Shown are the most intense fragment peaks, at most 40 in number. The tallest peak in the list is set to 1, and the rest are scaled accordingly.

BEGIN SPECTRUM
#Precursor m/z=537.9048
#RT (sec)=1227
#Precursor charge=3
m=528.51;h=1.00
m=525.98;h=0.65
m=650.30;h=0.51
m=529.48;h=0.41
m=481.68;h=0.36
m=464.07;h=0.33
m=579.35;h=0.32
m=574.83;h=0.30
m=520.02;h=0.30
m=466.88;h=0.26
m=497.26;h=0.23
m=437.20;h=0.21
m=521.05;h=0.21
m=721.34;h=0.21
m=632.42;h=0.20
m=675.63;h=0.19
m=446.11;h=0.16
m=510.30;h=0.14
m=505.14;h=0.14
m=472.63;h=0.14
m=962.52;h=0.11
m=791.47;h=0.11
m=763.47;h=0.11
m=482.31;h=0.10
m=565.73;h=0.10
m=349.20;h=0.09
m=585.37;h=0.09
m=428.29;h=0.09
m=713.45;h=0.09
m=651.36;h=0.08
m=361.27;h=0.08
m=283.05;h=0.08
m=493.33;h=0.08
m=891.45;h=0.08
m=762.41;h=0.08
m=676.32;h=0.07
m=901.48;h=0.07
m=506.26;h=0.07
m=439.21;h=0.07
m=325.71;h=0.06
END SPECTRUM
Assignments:
349.20,y3 +SSR
464.07,y4 +D
650.30,y5 +W
325.71,y5^2+
721.34,y6 +A
361.27,y6^2+
762.41,b8
891.45,b9 +E
962.52,b10 +A
481.68,b10^2+
574.83,b11^2+ +W
632.42,b12^2+ +D
437.20,b9-H2O^2+
565.73,b11-H2O^2+
446.11,b9^2+ or y4-H2O
651.36,y5 13C
Suggested sequence: RSDGTASSEAWDSSR (fairly high)
Elemental formula: C63H98N22O28; Explained intensity: 37%; Cleavages seen: 5 of 14; Precursor neutral mass: 1610.693 Da; Order taken from the database: R1-S8, S13-R15

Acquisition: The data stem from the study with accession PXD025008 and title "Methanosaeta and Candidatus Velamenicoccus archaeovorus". Sample conditions: run type: fraction series; organism: Methanosaeta and Candidatus Velamenicoccus archaeovorus (enrichment culture); material: cells; medium: methanogenic medium with limonene as carbon source; fraction: gel slice 10. Protease used: trypsin. Fragment spectra were generated by CID and measured on LTQ Orbitrap Velos. The fragment scans are low resolution (about ±0.5 m/z).